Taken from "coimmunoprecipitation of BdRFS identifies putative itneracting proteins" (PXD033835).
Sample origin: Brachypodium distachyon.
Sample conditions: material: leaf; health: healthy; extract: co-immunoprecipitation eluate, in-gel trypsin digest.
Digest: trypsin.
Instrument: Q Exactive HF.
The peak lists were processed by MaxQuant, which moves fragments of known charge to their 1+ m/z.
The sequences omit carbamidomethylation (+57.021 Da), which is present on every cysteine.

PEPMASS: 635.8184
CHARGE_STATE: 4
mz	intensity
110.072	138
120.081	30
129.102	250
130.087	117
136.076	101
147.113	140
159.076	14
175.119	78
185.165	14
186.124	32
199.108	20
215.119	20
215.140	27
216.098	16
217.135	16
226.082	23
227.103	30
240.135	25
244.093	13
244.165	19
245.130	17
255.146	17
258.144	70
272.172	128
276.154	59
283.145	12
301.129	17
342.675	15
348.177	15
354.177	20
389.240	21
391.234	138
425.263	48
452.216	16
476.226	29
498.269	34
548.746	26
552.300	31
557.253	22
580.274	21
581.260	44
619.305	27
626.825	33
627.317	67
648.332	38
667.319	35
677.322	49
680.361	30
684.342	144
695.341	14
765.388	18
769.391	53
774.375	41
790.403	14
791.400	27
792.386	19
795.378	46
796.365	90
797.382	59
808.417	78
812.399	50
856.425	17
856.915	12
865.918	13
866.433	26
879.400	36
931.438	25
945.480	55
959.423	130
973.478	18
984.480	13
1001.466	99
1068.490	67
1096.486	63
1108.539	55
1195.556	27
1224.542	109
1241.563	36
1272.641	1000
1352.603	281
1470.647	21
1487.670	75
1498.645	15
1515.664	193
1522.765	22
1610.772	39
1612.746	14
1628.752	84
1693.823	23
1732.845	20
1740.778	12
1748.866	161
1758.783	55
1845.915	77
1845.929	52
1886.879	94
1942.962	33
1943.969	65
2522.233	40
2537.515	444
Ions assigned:
175.12,y1 +R
425.26,y3 +HL
627.32,y5 +SD
684.34,y6 +G
342.68,y6²⁺
812.40,y7 +Q
984.48,y9 +AT
1522.77,y14
1748.87,y16 +PE
1845.92,y17 +P
1942.96,y18 +P
648.33,y18³⁺
244.09,b2 +QD
695.34,b6
348.18,b6²⁺
792.39,b7 +P
667.32,y6-NH3
795.38,y7-NH3
865.92,y16-H2O²⁺
866.43,y16-NH3²⁺
226.08,b2-H2O
354.18,b3-H2O
452.22,b4-NH3
580.27,b5-H2O
581.26,b5-NH3
677.32,b6-H2O
774.38,b7-H2O
1001.47,b9-NH3
1610.77,b15-NH3
856.43,b16-NH3²⁺
216.10,a2
110.07,H immonium
1943.97,y18+i
Peptide matches:
1) QDKPEPPPEGRLPDATQGSDHLR - 99%
Modified residues: none
Calculated monoisotopic mass: 2539.2415 Da
Precursor error: +1.2 ppm
Intensity explained: 23%
Taxon: Brachypodium distachyon
Observed mass: 2539.244 Da
Order not fixed by the main ion series: Q1-D2, K3-E5, P8-E9, G10-D14, A15-T16, S19-D20, H21-L22